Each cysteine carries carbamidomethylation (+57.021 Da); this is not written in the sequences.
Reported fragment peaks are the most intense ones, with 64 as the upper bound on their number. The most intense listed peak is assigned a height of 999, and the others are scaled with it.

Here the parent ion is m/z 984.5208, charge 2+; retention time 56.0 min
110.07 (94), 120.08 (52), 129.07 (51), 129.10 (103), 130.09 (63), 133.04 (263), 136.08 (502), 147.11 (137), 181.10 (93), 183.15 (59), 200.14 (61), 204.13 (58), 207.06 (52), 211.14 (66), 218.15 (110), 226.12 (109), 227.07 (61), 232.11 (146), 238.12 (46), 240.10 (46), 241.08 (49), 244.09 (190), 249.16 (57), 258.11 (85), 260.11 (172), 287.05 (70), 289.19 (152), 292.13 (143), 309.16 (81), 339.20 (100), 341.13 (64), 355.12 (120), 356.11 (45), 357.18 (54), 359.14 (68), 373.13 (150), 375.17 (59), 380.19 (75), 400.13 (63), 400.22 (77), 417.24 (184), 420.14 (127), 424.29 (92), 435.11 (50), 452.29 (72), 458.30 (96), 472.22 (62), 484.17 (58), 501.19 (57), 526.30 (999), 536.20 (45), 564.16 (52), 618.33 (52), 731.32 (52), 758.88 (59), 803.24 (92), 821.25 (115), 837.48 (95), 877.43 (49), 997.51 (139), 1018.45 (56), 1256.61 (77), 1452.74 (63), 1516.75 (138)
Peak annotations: 129.10 -> y1-H2O+, 130.09 -> y1-NH3+, 147.11 -> y1+, 183.15 -> a2+, 204.13 -> y2+, 211.14 -> b2+, 424.29 -> a5+, 452.29 -> b5+, 758.88 -> y14++, 1452.74 -> y14-CH4SO+, 1516.75 -> y14+
Possible identities:
1) LPLGAPALMM[Oxidation]SPQDVNIGK [0.30]
2) LPLGAPALM[Oxidation]MSPQDVNIGK [0.30]
3) none of these [0.40]
The doubt is over which residue is modified.

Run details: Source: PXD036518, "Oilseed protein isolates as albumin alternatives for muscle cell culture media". The sample: organism: Brassica napus; material: rapeseed protein isolate; extract: alkaline extraction, acid precipitation, soluble at pH 7.2, ultrafiltration 3 kDa. The proteins underwent trypsin digestion. Precursors were fragmented using HCD; instrument: Orbitrap Exploris 480.